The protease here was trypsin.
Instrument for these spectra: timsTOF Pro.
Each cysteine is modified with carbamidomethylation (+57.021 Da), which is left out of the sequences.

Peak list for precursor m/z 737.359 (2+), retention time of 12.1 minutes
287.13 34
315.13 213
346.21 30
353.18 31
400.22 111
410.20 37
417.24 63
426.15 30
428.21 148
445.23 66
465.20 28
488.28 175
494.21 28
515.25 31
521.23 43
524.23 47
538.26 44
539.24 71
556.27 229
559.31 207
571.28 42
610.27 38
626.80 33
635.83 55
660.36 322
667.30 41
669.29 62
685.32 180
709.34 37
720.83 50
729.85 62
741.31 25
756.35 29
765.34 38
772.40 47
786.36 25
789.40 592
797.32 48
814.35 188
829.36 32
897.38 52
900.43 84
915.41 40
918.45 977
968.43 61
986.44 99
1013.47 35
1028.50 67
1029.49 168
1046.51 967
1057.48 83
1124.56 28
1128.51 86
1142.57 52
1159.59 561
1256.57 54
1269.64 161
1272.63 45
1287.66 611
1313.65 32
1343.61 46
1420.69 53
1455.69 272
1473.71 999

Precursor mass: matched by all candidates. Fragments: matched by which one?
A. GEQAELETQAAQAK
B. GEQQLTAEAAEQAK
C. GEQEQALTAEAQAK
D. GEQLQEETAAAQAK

D, peptide GEQLQEETAAAQAK. Counting the matched b and y ions gives 10 for A, 8 for B, 9 for C and 20 for D.

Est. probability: 0.99
What each peak is:
  346.21 y3
  417.24 y4
  488.28 y5
  559.31 y6
  660.36 y7
  789.40 y8
  918.45 y9
  1046.51 y10
  1159.59 y11
  1287.66 y12
  315.13 b3
  428.21 b4
  556.27 b5
  685.32 b6
  814.35 b7
  915.41 b8
  986.44 b9
  1057.48 b10
  1128.51 b11
  1256.57 b12
  400.22 y4-NH3
  772.40 y8-NH3
  900.43 y9-H2O
  1028.50 y10-H2O
  1029.49 y10-NH3
  515.25 y10-NH3²⁺
  1142.57 y11-NH3
  1269.64 y12-H2O
  635.83 y12-NH3²⁺
  410.20 b4-H2O
  538.26 b5-H2O
  539.24 b5-NH3
  667.30 b6-H2O
  797.32 b7-NH3
  897.38 b8-H2O
  968.43 b9-H2O
  287.13 a3
  786.36 a7
  1473.71 precursor